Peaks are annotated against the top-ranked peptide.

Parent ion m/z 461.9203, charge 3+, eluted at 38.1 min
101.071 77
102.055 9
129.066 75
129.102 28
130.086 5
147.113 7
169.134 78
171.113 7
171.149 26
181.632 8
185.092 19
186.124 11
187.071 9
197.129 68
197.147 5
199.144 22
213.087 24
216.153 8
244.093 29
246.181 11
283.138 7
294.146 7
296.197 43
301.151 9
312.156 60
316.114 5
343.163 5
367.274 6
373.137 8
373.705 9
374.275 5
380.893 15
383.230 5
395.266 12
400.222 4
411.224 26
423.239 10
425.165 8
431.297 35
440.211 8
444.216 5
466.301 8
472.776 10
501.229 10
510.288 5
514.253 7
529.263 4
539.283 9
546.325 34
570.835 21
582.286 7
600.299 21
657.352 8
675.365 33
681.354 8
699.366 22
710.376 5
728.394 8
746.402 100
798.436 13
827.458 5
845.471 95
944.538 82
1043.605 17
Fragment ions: {"147.113": "y1 +K", "246.181": "y2 +V", "374.275": "y3 +K", "431.297": "y4 +G", "216.153": "y4^2+", "546.325": "y5 +D", "675.365": "y6 +E", "746.402": "y7 +A", "373.705": "y7^2+", "845.471": "y8 +V", "423.239": "y8^2+", "944.538": "y9 +V", "472.776": "y9^2+", "1043.605": "y10 +V", "570.835": "y11^2+ +P", "380.893": "y11^3+", "129.066": "b2 +GA", "244.093": "b3 +D", "440.211": "b5 +PV", "539.283": "b6 +V", "129.102": "y1-18", "130.086": "y1-17", "657.352": "y6-18", "728.394": "y7-18", "827.458": "y8-18", "101.071": "a2", "169.134": "internal PV-28", "171.113": "internal VA", "171.149": "internal VV-28", "185.092": "internal DP-28", "186.124": "internal GK", "187.071": "internal AD", "197.129": "internal PV", "199.144": "internal VV", "213.087": "internal DP", "296.197": "internal PVV", "301.151": "internal DGK", "312.156": "internal DPV", "316.114": "internal AED", "373.137": "internal AEDG", "395.266": "internal PVVV", "400.222": "internal DGKV", "411.224": "internal DPVV", "466.301": "internal PVVVA", "102.055": "imm. E"}
Shortlist:
1) GADPVVVAEDGKVK - firm, 99%
Elemental formula: C60H102N16O21
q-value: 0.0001
Measured neutral mass: 1382.739 Da
Cleavage: one end was not made by the enzyme
Residues the ladder does not order: G1-A2

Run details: Taxon: Arabidopsis thaliana. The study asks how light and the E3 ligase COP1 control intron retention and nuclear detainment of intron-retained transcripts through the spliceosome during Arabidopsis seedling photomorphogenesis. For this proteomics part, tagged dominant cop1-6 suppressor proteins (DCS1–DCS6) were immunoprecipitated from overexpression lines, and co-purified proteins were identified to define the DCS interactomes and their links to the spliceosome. Sample conditions: genotype: DCS1 overexpression (YFP tag); treatment: immunoprecipitation bait DCS1 (YFP tag). Digested with trypsin. Instrument used: Orbitrap Fusion. Fragmentation used: HCD.